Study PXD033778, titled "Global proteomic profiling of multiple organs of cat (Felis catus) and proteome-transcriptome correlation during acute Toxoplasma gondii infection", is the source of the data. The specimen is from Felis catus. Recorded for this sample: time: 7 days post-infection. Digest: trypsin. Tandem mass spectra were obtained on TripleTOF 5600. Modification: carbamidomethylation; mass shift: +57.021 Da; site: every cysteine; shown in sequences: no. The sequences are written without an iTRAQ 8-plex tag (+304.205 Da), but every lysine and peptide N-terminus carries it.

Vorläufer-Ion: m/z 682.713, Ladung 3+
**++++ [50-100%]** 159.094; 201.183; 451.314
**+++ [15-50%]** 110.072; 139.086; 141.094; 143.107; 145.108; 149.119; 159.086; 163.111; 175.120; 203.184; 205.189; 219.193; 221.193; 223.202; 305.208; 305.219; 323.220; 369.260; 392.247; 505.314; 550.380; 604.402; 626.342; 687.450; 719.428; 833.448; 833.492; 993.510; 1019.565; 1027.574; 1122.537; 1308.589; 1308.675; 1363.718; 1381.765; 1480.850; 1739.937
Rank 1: SIVDNWPENHVK, 99%
PTMs: only the fixed ones | Monoisotopic mass: 2045.1155 Da | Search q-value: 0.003 | Protein match: Malic enzyme (ME2, A0ABI7XCF1) | Residues: 145-156 | Organism: Felis catus | Precursor neutral mass: 2045.117 Da | Residues the ladder does not order: I2-V3, N5-W6, P7-N9
Annotated peaks:
mz,ion
110.072,immonium H
159.094,immonium W
392.247,b1
451.314,y1
550.380,y2
604.402,b3
687.450,y3
719.428,b4
1019.565,b6
1027.574,y6